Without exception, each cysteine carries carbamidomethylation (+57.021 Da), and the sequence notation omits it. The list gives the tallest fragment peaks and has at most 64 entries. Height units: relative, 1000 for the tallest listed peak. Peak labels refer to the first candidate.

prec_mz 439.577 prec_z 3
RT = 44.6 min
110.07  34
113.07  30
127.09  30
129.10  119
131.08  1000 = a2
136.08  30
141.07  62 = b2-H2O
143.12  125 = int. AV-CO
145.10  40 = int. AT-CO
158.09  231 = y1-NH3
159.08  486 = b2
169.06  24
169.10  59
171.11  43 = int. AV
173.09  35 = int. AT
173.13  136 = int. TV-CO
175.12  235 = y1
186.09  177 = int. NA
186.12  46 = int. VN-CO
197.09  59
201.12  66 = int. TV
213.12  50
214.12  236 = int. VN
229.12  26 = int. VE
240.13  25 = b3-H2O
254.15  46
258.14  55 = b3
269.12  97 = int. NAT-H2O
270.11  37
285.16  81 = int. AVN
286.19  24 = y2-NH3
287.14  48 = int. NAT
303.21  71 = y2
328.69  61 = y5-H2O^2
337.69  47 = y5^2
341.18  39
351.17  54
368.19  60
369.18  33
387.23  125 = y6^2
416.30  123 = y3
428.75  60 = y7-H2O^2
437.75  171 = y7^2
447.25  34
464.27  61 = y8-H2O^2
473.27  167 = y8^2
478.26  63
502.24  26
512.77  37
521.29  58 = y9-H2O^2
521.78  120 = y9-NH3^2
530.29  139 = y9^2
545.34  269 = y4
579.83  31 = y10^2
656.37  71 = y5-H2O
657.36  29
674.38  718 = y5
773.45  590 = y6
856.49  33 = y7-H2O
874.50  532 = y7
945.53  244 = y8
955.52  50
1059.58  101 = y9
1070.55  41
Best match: SAVNATVEEIKR
Assignment confidence: 99%
Modifications: none
Formula: C55H97N17O20
Cleavages seen: 10 of 11
Order not fixed by the main ion series: S1-A2

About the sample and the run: Proteins were cut into peptides with trypsin. Data were collected with HCD fragmentation on Orbitrap Exploris 480.